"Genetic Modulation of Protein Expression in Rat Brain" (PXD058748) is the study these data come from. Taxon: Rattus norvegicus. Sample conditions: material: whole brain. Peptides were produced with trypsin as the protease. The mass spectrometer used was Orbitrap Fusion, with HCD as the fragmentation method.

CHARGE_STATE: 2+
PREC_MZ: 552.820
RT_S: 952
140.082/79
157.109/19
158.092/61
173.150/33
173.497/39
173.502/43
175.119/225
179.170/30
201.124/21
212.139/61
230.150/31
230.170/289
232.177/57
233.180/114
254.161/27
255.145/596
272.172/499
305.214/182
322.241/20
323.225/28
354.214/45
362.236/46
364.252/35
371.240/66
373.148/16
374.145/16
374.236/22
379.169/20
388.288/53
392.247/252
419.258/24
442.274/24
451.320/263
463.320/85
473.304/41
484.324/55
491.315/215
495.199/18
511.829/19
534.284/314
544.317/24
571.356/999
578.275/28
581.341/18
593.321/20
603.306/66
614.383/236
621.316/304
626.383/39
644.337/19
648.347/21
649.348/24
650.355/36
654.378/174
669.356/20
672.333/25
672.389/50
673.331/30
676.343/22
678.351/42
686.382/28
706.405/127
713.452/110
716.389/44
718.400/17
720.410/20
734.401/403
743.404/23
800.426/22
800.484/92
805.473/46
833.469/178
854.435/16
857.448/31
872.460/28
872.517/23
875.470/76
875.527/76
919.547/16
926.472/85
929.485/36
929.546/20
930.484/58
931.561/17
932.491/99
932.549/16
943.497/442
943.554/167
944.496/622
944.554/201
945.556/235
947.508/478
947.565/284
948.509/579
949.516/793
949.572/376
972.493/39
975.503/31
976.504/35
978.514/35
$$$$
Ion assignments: 175.119 (y1), 272.172 (y2), 371.240 (y3), 484.324 (y4), 571.356 (y5), 686.382 (y6), 743.404 (y7), 362.236 (b1), 419.258 (b2), 534.284 (b3), 621.316 (b4), 734.401 (b5), 833.469 (b6), 157.109 (y1-H2O), 158.092 (y1-NH3), 254.161 (y2-H2O), 255.145 (y2-NH3), 354.214 (y3-NH3), 669.356 (y6-NH3), 603.306 (b4-H2O), 716.389 (b5-H2O), 593.321 (a4), 706.405 (a5), 805.473 (a6), 305.214 (cleaved tag)
What it could be:
1. (+304.21)-GGDSLVPR, confident, 99%
Chemical formula: C41[13C]7H82N12[15N]2O15
Monoisotopic mass: 1103.6260 Da
Measured neutral mass: 1103.625 Da
Order not shown by the fragments: none